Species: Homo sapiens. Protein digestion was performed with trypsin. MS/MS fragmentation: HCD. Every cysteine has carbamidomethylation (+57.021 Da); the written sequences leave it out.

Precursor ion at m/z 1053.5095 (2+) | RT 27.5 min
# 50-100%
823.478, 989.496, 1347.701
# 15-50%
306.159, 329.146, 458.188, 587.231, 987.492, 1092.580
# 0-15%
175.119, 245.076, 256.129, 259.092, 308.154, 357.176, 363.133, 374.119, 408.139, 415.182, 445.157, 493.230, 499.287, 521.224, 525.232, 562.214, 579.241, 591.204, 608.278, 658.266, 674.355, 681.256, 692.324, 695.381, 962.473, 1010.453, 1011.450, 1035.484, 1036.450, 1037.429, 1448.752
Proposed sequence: [+43.0058]-GLDEEATPGTPGDPARPPASK
Confidence in the match: 90%
Lower-ranked matches: none
Mods: carbamylation on the N-terminus; Error: +0.9 ppm; Backbone bonds with an ion: 8 of 20; Protein match: Cytoplasmic tRNA 2-thiolation protein 1 (CTU1, Q7Z7A3); Residues the ladder does not order: G1-D3, P8-T10, P11-D13, P14-R16, P17-K21
Peaks accounted for:
y5: 499.29
y8 +PAR: 823.48
y11 +PGD: 1092.58
y14 +PGT: 1347.70
y14(2+): 674.36
y15 +T: 1448.75
b3 +[+43.0058]-GLD: 329.15
b4 +E: 458.19
b5 +E: 587.23
b6 +A: 658.27
DE internal: 245.08
TPG internal: 256.13
EE internal: 259.09
TPGT internal: 357.18
DEE internal: 374.12
DEEA internal: 445.16
PGTPGD internal: 525.23